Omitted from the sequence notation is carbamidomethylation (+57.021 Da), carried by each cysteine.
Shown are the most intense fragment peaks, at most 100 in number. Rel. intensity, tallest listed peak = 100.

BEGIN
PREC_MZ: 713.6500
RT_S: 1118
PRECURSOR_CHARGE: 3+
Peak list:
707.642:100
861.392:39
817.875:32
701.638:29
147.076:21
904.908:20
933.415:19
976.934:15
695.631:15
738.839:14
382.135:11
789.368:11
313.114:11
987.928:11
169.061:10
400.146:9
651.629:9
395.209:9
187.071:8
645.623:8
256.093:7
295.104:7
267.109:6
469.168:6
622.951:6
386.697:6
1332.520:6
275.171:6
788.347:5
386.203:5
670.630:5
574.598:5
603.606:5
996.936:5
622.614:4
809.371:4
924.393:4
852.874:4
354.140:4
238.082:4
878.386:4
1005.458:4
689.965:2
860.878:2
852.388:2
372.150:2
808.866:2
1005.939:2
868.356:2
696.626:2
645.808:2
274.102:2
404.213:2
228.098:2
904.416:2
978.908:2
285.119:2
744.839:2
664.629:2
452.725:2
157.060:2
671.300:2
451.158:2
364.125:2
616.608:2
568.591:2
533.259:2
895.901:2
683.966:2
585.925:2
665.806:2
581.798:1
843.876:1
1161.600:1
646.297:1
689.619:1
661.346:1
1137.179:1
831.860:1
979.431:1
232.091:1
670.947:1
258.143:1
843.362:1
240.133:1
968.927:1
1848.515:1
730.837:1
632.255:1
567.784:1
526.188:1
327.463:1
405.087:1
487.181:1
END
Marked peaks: y1 +Q = 147.076, y2 +K = 275.171, y3 +E = 404.213, y4 +E = 533.259, y5 +K = 661.346, y6^2 +Q = 395.209, y7^2 +D = 452.725, y10^2 +Q[+0.9840]KE = 645.808, y12^2 +GE = 738.839, y13^2 +T = 789.368, y14^2 +G = 817.875, y15^2 +S = 861.392, y16^2 +S = 904.908, y17^2 +G = 933.415, y17^3 = 622.614, y18^2 +S = 976.934, y18^3 = 651.629, y19^2 +G = 1005.458, y19^3 = 670.630, b2 +EG = 187.071, b3 +S = 274.102, b17^2 = 868.356, b19^2 +EK = 996.936, y2-NH3 = 258.143, y3-H2O = 386.203, y6-NH3^2 = 386.697, y14-H2O^2 = 808.866, y14-NH3^2 = 809.371, y15-H2O^2 = 852.388, y15-NH3^2 = 852.874, y16-H2O^2 = 895.901, b2-H2O = 169.061, b3-H2O = 256.093, b4-H2O = 313.114, b5-H2O = 400.146, b6-H2O = 487.181, b14-H2O = 1332.520, b19-H2O^2 = 987.928, precursor-H2O^3 = 707.642, int(SGS) = 232.091, y17^3 isotope = 622.951
Peptide candidates:
  EGSGSSGTGEQ[+0.9840]KEDQKEEKQ (98%)
Modified residues: deamidation on Q11; Mass error: +1.6 ppm; Explained intensity: 71%; Bond coverage: 16 of 19; Observed mass: 2137.928 Da; Residues the ladder does not order: G9-E10, Q11-E13

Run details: Source species: Homo sapiens. Recorded for this sample: material: glioblastoma cell line cells. The spectra were recorded with HCD fragmentation.